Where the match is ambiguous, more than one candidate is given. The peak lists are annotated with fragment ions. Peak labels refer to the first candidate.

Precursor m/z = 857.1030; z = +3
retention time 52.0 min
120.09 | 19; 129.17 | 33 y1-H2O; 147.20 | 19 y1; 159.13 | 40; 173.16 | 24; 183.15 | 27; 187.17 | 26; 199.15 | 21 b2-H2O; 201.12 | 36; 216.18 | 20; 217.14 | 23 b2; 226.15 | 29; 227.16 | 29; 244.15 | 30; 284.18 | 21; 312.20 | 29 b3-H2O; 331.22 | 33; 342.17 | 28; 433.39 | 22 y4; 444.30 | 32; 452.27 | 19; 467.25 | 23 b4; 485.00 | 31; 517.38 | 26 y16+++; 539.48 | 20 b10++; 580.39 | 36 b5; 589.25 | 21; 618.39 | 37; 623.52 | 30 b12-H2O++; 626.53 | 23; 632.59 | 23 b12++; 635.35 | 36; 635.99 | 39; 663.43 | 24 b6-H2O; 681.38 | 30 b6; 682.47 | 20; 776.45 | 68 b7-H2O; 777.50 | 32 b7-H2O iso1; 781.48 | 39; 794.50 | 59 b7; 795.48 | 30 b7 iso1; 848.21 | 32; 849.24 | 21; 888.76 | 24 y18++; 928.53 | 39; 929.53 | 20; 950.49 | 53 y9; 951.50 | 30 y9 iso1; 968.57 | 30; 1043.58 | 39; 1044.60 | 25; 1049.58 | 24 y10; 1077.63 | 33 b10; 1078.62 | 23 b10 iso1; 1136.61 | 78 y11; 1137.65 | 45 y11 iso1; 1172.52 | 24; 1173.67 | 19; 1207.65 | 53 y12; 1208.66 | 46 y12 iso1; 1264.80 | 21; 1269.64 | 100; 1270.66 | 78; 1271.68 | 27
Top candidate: SELHITIPEGVSVASVDDATDASKK
P(correct): 99%
PTMs: none | Formula: C109H181N29O42 | Calculated mass: 2568.2919 Da | Mass error: -1.8 ppm | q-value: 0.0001 | Source protein: Integrin alpha-2 domain-containing protein (A0A913YL86) | Protein positions: 567-591 | Taxon: Exaiptasia diaphana | Neutral mass: 2568.287 Da | Residues the ladder does not order: S1-E2, L3-H4, P8-E9, V11-S12, D17-D21, A22-K24

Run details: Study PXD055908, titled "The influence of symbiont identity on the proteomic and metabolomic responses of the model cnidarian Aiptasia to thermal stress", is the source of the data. Biological source: Exaiptasia diaphana. Sample conditions: material: host tissue fraction (symbionts removed). The protease here was trypsin. Instrument and fragmentation method: Orbitrap Fusion Lumos, HCD. Fragment masses are of low resolution, good to about 0.5 m/z.